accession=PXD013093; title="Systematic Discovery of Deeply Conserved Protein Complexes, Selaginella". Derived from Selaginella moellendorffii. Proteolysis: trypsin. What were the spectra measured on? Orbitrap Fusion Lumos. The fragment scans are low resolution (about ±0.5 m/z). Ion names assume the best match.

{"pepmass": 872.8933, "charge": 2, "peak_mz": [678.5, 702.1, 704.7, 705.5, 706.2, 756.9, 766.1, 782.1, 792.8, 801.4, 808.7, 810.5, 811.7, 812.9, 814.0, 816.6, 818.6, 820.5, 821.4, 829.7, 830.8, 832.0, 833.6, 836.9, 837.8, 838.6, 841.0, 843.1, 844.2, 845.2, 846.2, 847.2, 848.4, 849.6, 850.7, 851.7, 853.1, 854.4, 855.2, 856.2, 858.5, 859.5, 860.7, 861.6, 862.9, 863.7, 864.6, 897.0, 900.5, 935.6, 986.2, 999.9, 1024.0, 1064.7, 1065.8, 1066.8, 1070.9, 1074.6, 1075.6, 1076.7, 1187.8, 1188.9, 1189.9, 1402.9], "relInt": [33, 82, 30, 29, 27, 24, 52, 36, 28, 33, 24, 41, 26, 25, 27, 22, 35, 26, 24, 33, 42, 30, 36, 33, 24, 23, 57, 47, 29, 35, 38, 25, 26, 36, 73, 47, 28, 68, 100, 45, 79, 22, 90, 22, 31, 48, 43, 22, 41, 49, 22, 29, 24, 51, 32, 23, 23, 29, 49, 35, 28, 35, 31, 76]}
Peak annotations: 678.5 y6+; 935.6 y8+; 1064.7 y9+; 1402.9 y12+; 702.1 y12++; 766.1 y13++; 810.5 b7+; 811.7 b7+ isotope; 1065.8 y9+ isotope
Peptide: VDQPLQEAWDDESGR
How sure: 90%
Formula: C73H109N21O29 | Monoisotopic mass: 1743.7700 Da | Error: +1.2 ppm | Share of listed intensity explained: 18% | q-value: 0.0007 | Protein match: F-actin-capping protein subunit beta (SELMODRAFT_102808, D8RVL2) | Protein's organism: Selaginella moellendorffii | Observed mass: 1743.772 Da